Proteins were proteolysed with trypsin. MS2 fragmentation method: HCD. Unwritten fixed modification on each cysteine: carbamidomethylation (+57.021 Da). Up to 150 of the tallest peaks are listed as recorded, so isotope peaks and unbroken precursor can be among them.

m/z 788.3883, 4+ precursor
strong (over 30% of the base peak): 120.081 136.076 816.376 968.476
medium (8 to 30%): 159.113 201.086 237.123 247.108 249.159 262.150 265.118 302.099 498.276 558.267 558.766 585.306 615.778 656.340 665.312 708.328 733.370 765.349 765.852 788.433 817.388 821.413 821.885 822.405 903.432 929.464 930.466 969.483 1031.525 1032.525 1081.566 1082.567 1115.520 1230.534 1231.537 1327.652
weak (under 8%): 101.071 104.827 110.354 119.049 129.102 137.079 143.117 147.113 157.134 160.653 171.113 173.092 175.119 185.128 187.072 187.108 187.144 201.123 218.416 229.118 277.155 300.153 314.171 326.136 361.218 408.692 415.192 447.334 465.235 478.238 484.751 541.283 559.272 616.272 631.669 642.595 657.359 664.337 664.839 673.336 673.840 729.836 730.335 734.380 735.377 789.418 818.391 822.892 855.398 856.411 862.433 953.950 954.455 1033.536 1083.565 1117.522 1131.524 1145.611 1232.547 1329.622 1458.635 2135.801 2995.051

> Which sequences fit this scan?
IPFSTFQFLYTYIAEVDGEICASHVSR [0.99]

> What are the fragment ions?
175.119 y(1); 262.150 y(2); 361.218 y(3); 498.276 y(4); 585.306 y(5); 656.340 y(6); 816.376 y(7); 408.692 y(7) 2+; 929.464 y(8); 465.235 y(8) 2+; 1115.520 y(10); 558.267 y(10) 2+; 1230.534 y(11); 615.778 y(11) 2+; 1329.622 y(12); 665.312 y(12) 2+; 1458.635 y(13); 729.836 y(13) 2+; 765.349 y(14) 2+; 821.885 y(15) 2+; 903.432 y(16) 2+; 953.950 y(17) 2+; 821.413 b(7); 968.476 b(8); 1081.566 b(9); 1327.652 b(11)-H2O; 157.134 internal IA-CO; 159.113 internal VS-CO; 173.092 internal AE-CO; 185.128 internal IA; 187.072 internal GE; 187.108 internal VS; 201.086 internal AE; 201.123 internal EV-CO; 229.118 internal EV; 237.123 internal YT-CO; 247.108 internal YT-H2O; 249.159 internal LY-CO; 265.118 internal YT; 277.155 internal LY; 300.153 internal AEV; 302.099 internal DGE; 314.171 internal IAE; 708.328 internal PFSTFQ; 101.071 imm. Q; 120.081 imm. F; 136.076 imm. Y; 137.079 imm. Y iso1; 558.766 y(10) 2+ iso1; 559.272 y(10) 2+ iso2; 730.335 y(13) 2+ iso1; 765.852 y(14) 2+ iso1; 930.466 y(8) iso1; 954.455 y(17) 2+ iso1; 969.483 b(8) iso1; 1082.567 b(9) iso1; 1083.565 b(9) iso2; 1231.537 y(11) iso1; 1232.547 y(11) iso2

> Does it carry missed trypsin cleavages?
It has none.